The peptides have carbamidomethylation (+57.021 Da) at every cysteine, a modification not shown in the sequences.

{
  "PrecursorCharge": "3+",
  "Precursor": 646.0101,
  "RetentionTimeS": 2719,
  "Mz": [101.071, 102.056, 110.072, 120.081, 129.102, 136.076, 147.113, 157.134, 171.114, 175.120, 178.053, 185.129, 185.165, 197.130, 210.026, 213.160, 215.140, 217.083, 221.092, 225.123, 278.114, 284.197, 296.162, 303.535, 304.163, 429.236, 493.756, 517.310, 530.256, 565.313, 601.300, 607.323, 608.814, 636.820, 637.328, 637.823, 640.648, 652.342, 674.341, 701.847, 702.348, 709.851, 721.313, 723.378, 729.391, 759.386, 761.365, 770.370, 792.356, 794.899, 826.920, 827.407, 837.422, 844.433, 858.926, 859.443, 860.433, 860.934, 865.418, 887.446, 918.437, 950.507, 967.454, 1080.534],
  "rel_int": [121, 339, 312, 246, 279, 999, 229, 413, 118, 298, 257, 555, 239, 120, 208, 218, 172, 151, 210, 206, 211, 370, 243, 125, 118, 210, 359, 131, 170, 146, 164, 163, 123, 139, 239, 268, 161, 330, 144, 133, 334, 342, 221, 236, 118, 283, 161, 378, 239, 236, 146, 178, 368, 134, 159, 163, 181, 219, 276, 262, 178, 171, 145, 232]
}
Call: ALVLHADHELNASTFAAR - very strong
Modified residues: none; Molecular formula: C85H134N26O26; Calculated mass: 1934.9963 Da; Precursor error: +6.3 ppm; Explained intensity: 36%; Source protein: Citrate synthase (citZ, A0ABT6TCM1)
Identified fragments:
- E immonium, 102.056
- H immonium, 110.072
- F immonium, 120.081
- a2, 157.134
- y1, 175.120
- b2, 185.129
- b3, 284.197
- b8++, 429.236
- b9++, 493.756
- y5, 565.313
- b11++, 607.323
- y11++, 608.814
- y6, 652.342
- y13++, 701.847
- y7, 723.378
- y14-H2O++, 761.365
- y14++, 770.370
- y15++, 826.920
- y8, 837.422
- y9, 950.507

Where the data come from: This sample is of Cohnella sp. origin. Sample conditions: strain: 56 VKM B-36720; genome: JAZDQE000000000; material: culture supernatant (secretome); extract: in-gel tryptic digest. The enzyme used for digestion was trypsin. Spectra from Q Exactive HF, fragmentation method HCD.